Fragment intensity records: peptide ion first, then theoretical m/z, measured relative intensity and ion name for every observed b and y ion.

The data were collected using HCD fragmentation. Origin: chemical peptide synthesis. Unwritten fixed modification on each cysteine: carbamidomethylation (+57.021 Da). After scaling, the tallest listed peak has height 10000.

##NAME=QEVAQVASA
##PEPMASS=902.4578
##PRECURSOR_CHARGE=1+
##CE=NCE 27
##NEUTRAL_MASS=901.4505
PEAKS
177.087	560 = y2
248.124	393 = y3
258.108	3730 = b2
347.193	602 = y4
357.177	6602 = b3
428.214	7979 = b4
475.251	2080 = y5
546.288	1216 = y6
556.273	9985 = b5
645.357	675 = y7
655.341	10000 = b6
726.378	5454 = b7
813.410	2756 = b8

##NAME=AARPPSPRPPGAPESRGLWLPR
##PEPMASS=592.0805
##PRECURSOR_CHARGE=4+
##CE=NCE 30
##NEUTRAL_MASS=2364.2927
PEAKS
143.081	372 = b2
175.119	1034 = y1
272.172	1076 = y2
299.183	2258 = b3
417.241	2317 = b8(2+)
418.235	298 = b13(3+)
492.791	10000 = y8(2+)
493.288	6030 = b5
511.616	1133 = y14(3+)
542.294	1237 = b16(3+)
561.301	419 = b17(3+)
571.335	635 = y4
578.323	803 = b12(2+)
580.320	669 = b6
657.362	496 = y18(3+)
661.022	479 = b19(3+)
677.373	763 = b7
689.713	5698 = y19(3+)
691.370	6943 = b14(2+)
698.717	1191 = b20(3+)
718.394	596 = y13(2+)
731.068	612 = b21(3+)
741.441	410 = y6
766.920	2600 = y14(2+)

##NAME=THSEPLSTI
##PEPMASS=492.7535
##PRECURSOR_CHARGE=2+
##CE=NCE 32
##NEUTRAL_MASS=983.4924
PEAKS
132.102	6279 = y1
233.150	6914 = y2
239.114	7261 = b2
276.624	1492 = b5(2+)
320.182	573 = y3
326.146	2042 = b3
333.166	526 = b6(2+)
376.682	363 = b7(2+)
455.188	10000 = b4
530.318	264 = y5
552.241	3623 = b5
665.325	4961 = b6
752.357	1527 = b7

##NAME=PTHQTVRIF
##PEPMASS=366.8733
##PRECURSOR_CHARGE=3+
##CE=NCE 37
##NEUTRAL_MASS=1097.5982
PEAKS
166.086	9419 = y1
168.587	1998 = b3(2+)
279.170	1064 = y2
336.167	1976 = b3
435.271	5225 = y3
450.756	1506 = y7(2+)
534.340	7002 = y4
635.388	10000 = y5
763.446	9980 = y6

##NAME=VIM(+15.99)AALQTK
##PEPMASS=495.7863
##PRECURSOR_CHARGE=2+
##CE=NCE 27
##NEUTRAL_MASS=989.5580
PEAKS
147.113	710 = y1
213.160	4072 = b2
248.160	508 = y2
360.195	2264 = b3
376.219	596 = y3
389.710	3279 = y7(2+)
431.232	490 = b4
446.252	3994 = y8(2+)
489.303	1190 = y4
502.269	480 = b5
560.340	1638 = y5
615.353	207 = b6
631.377	4858 = y6
778.413	10000 = y7
891.497	566 = y8